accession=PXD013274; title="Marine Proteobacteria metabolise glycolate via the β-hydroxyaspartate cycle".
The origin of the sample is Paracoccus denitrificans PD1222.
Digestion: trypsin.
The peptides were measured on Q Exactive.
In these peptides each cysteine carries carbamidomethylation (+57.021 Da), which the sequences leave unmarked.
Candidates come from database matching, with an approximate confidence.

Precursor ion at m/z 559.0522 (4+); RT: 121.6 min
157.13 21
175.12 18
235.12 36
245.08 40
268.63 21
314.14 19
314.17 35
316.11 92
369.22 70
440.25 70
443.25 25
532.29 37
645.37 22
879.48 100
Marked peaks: y(1) (175.12), int. PH (235.12), int. DE (245.08), int. EAL (314.17), int. DEA (316.11), y(3) (369.22), y(7)++ (440.25), b(4) (443.25), y(4) (532.29), y(5) (645.37), y(7) (879.48)
Interpretation: ITEVLDAIDEALAPHLYPPR, 0.90
Modified residues: none
Molecular formula: C102H161N25O31
Monoisotopic mass: 2232.1790 Da
Share of listed intensity explained: 90%
Species: Paracoccus denitrificans
Order not fixed by the main ion series: I1-V4, L5-A13, P14-H15